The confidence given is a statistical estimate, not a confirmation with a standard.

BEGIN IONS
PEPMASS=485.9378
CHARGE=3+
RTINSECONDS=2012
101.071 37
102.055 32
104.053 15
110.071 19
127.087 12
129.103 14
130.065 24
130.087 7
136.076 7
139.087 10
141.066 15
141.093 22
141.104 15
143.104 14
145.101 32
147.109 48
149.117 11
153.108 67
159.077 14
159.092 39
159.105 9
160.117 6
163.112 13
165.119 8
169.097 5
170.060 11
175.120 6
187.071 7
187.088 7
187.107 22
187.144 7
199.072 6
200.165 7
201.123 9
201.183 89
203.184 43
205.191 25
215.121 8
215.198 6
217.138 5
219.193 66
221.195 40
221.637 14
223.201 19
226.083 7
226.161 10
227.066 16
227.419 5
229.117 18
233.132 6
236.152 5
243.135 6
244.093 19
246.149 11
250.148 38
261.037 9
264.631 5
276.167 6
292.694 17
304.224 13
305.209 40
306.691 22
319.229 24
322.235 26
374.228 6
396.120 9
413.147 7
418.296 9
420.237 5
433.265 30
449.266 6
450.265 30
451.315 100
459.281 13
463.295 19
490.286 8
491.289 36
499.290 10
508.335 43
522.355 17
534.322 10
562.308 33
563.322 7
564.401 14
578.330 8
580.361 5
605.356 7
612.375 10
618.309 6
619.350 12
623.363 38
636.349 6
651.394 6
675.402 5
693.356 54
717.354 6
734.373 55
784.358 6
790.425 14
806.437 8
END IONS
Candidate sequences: {"(itraq8)-WQDVDGK(itraq8)": "highly likely"}
Modified residues: an iTRAQ 8-plex tag on the N-terminus and an iTRAQ 8-plex tag on K7
Formula: C51[13C]14H102N16[15N]2O19
Theoretical neutral mass: 1454.7979 Da
Mass error: -4.3 ppm
Share of listed intensity explained: 24%
Cleavages seen: 6 of 6
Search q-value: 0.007
Protein: Large ribosomal subunit protein uL3 (RPL3, A0A452G2Z1)
Protein positions: 137-143
Assignments: 451.32 is y(1), 226.16 is y(1)^2, 508.34 is y(2), 623.36 is y(3), 491.29 is b(1), 619.35 is b(2), 734.37 is b(3), 605.36 is y(3)-H2O, 463.30 is a(1), 101.07 is immonium Q, 159.09 is immonium W, 305.21 is intact tag

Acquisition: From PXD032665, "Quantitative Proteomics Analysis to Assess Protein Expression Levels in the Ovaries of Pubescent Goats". The sample originates from Capra hircus. Protein digestion was performed with trypsin. Mass spectrometer: Q Exactive HF.